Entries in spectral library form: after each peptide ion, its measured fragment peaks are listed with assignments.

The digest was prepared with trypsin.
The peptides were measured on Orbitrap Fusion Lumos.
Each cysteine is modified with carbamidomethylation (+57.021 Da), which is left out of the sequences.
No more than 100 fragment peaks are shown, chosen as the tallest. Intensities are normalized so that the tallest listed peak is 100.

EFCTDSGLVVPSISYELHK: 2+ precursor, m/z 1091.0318
110.071 6 Imm-H
120.080 3 Imm-F
129.102 2 y1-H2O
133.043 19 Imm-C(cam)
165.102 2
171.077 2
185.092 3 int PS
231.112 6
234.089 2 int CT-CO
244.074 2 int CT-H2O
249.123 9 a2
251.149 5 int LH
258.144 2 int SGL
259.106 5 b2-H2O
262.085 4 int CT
266.160 8 y2-H2O
277.118 5 b2
280.165 4 int PSI-H2O
284.171 16 y2
298.174 2 int PSI
308.105 4 int FC
328.129 4
345.176 3
357.213 5 int SGLV
359.099 7 int CTD-H2O
367.196 2
373.171 3 int DSGL
377.111 11 int CTD
380.144 3 int SYE
385.208 4 int PSIS
397.253 10 y3
411.165 6
419.137 19 b3-H2O
429.176 7
437.148 6 b3
446.135 2
446.224 1
456.207 2
464.146 3 int CTDS
474.218 3
493.229 3 int ISYE
503.155 3
508.287 3 y4-H2O
520.190 3 b4-H2O
521.162 2
524.182 3 int FCTD
526.196 3
526.298 10 y4
530.261 2
538.193 2 b4
573.290 2
602.292 2
606.253 2
617.202 3
630.288 3
634.245 3
635.218 6 b5-H2O
648.308 2
649.317 2
653.220 2 b5
659.301 8
677.314 14 int PSISYE
689.364 8 y5
704.238 2
722.242 2 b6-H2O
734.332 1
736.317 2
758.377 2 y6-H2O
761.250 8
762.404 4
763.273 2
772.386 4
776.389 22 y6
779.270 4 b7-H2O
790.394 12
797.271 3 b7
861.478 2
882.367 3 a8
889.469 10 y7
892.349 3 b8-H2O
899.457 9
909.445 2
910.366 6 b8
927.454 18
945.466 9
976.505 7 y8
998.530 2
1009.440 2 b9
1026.522 5 y18(2+)
1055.538 13 y9-H2O
1073.560 100 y9
1154.608 5 y10-H2O
1172.624 33 y10
1174.652 2
1271.700 22 y11
1384.779 2 y12
1385.765 2
1441.804 8 y13
1443.823 2
1528.825 5 y14
How sure: 99%

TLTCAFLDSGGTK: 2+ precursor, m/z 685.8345
101.071 2
112.087 2
119.081 6
120.081 2 Imm-F
129.102 2 y1-H2O
130.086 1 y1-NH3
133.043 2 Imm-C(cam)
142.122 2
143.117 3
147.112 2 y1
153.066 1
156.113 2
157.108 2
158.092 5
171.076 2
171.112 2
175.119 58
185.165 2
187.144 49 a2
201.123 2
203.120 2
204.080 1
213.159 5
215.139 18 b2
227.048 2
228.171 2
229.118 11
230.149 1 y2-H2O
232.074 3
233.165 1
234.090 3
242.114 6
244.074 1
248.160 2 y2
262.085 8
271.176 31
284.197 4
288.202 6
298.177 3 b3-H2O
300.155 52
305.180 3 y3
315.201 1
316.185 3 b3
333.121 6 int TCA
342.204 1
362.203 5 y4
370.245 13
371.228 18
379.142 3 int CAF
383.263 1
386.176 2
387.270 3
399.223 29
413.240 10
431.223 1 y5-H2O
438.228 1
441.281 10
449.234 18 y5
452.195 1
458.308 100
467.287 1
480.190 2 int TCAF
484.315 5
485.243 3
512.309 8
519.251 1
528.243 4 y10(2+)
543.239 1
546.253 1 y6-H2O
548.253 1
564.263 16 y6
569.763 2 y11-H2O(2+)
570.320 2
572.317 1
587.358 1
640.418 2
643.365 1
644.401 5
651.383 4
652.366 1
657.409 3
668.409 8
669.392 24
678.355 3
691.611 1
806.401 1 y8-H2O
824.411 30 y8
877.442 3 y9-H2O
895.450 34 y9
1055.479 18 y10
1138.517 3 y11-H2O
1156.532 26 y11
1352.676 19
How sure: 99%

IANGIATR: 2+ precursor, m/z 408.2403
101.071 1
102.055 1
110.071 10
112.086 1 Imm-R-NH3
113.071 2
120.080 12
129.102 1
130.086 2
131.081 7
141.066 2
142.122 1
143.117 2
144.076 1 int NG-CO
147.112 2
157.133 31 a2
158.092 2 y1-NH3
159.076 7
169.134 2
172.071 3 int NG
175.119 13 y1
178.189 1
185.091 1
185.128 19 b2
186.086 1 int AN
187.144 10
197.129 2
209.103 2
214.118 1
215.139 1
221.105 2
221.127 4
223.109 1
226.154 3
228.095 1
240.134 2
242.113 3
243.108 3 int ANG
249.097 2
249.124 2
259.140 4 y2-NH3
260.123 3
267.107 3
276.166 3 y2
285.157 4 int NGI
288.203 2
311.169 5
321.174 2
327.198 4
330.177 7 y3-NH3
339.166 2 b4-NH3
347.203 24 y3
355.198 2
356.192 4 b4
358.693 2
372.197 5
400.220 1
414.177 1
423.701 3
425.260 4
436.195 2
446.700 2
447.194 1
455.698 2
460.286 9 y4
483.359 1
497.239 4
509.258 10
515.221 1
517.308 33 y5
539.256 1
547.757 5
572.328 4
573.256 3
578.304 1
579.758 3
580.295 14
580.772 2
596.315 2
597.298 2
614.324 13 y6-NH3
631.351 100 y6
642.311 3
644.291 5
659.357 4
684.375 2 y7-H2O
685.363 20 y7-NH3
702.387 83 y7
713.359 4
716.384 5
717.355 17
781.344 3
781.351 9
828.385 4
846.386 4
993.468 1
1057.464 6
1140.499 2
1195.561 7
1259.555 7
1544.734 1
How sure: 99%